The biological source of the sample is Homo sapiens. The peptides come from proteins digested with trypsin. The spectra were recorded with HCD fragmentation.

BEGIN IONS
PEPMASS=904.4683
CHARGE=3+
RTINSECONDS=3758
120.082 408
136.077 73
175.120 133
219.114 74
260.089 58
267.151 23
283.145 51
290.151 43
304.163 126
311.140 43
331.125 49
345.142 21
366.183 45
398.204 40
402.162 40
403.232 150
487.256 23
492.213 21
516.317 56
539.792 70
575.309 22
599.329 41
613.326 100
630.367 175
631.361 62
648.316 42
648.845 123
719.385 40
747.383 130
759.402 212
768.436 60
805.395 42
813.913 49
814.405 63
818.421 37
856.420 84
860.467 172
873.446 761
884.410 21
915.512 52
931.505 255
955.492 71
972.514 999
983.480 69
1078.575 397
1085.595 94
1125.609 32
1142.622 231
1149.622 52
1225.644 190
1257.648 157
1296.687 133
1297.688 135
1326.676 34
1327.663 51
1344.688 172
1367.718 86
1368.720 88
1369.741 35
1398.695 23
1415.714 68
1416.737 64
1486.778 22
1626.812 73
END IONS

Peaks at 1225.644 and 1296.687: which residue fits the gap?
Difference 71.043, in line with alanine (A) (residue mass 71.037).

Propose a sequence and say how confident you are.
YFISHVLAFFAASDGIVNENLVER
Certainty: almost certain

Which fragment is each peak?
120.082 [imm. F]; 136.077 [imm. Y]; 175.120 [y1]; 219.114 [internal AF]; 260.089 [internal SDG]; 283.145 [a2]; 290.151 [internal FAA]; 304.163 [y2]; 311.140 [b2]; 331.125 [internal ASDG]; 345.142 [internal AASD]; 366.183 [internal AFF]; 403.232 [y3]; 516.317 [y4]; 539.792 [b9^2]; 613.326 [b10^2]; 648.316 [b5]; 648.845 [b11^2]; 719.385 [a6]; 747.383 [b6]; 759.402 [y6]; 856.420 [y7-17]; 860.467 [b7]; 873.446 [y7]; 931.505 [b8]; 955.492 [y8-17]; 972.514 [y8]; 1078.575 [b9]; 1085.595 [y9]; 1142.622 [y10]; 1225.644 [b10]; 1257.648 [y11]; 1296.687 [b11]; 1297.688 [b11+i]; 1326.676 [y12-18]; 1327.663 [y12-17]; 1344.688 [y12]; 1367.718 [b12]; 1368.720 [b12+i]; 1398.695 [y13-17]; 1415.714 [y13]; 1626.812 [b15]